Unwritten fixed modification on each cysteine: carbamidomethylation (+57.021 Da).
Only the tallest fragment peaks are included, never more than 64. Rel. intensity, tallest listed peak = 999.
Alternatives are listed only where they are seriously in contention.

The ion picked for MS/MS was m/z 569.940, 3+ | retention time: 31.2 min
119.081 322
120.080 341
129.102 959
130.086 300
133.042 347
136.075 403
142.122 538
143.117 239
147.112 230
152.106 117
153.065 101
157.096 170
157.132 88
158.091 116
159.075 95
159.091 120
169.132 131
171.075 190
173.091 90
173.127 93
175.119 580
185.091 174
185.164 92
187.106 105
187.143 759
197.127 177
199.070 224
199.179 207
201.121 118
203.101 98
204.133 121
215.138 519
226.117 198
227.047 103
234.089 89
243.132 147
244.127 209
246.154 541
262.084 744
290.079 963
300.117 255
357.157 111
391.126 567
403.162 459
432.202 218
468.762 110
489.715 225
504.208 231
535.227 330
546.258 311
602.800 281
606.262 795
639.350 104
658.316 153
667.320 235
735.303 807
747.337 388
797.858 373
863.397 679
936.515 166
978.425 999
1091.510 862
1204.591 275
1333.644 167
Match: ITCEILDKEACEAR
Match confidence: high
Modifications: only the fixed ones
Formula: C69H118N20O26S2
Monoisotopic mass: 1706.7968 Da
Matched intensity: 67%
Backbone bonds with an ion: 12 of 13
Organism: Phaeodactylum tricornutum
Measured neutral mass: 1706.798 Da
Order taken from the database: C11-E12
Fragment ions: y8 at 978.425, internal CE at 290.079, y9 at 1091.510, y6 at 735.303, y5 at 606.262, a2 at 187.143, internal TC at 262.084, y7 at 863.397, y1 at 175.119, internal TCE at 391.126, y2 at 246.154, b2 at 215.138, internal CEI at 403.162, y12 2+ at 747.337, y13 2+ at 797.858, imm. C(cam) at 133.042, y4 at 535.227, y9 2+ at 546.258, y10 2+ at 602.800, y10 at 1204.591, y11 2+ at 667.320, b4 at 504.208, y8 2+ at 489.715, y7 2+ at 432.202, internal DK at 244.127, b2-H2O at 197.127, y11 at 1333.644, y11-H2O 2+ at 658.316, internal EI at 243.132, y1-NH3 at 158.091, b3-H2O at 357.157, internal TC-CO at 234.089

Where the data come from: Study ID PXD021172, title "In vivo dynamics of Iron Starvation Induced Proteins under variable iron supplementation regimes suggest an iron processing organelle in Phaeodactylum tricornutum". Source organism: Phaeodactylum tricornutum. Conditions of this sample: material: cells. Peptides were generated by digestion with trypsin. Measurements were performed with Q Exactive Plus as the instrument.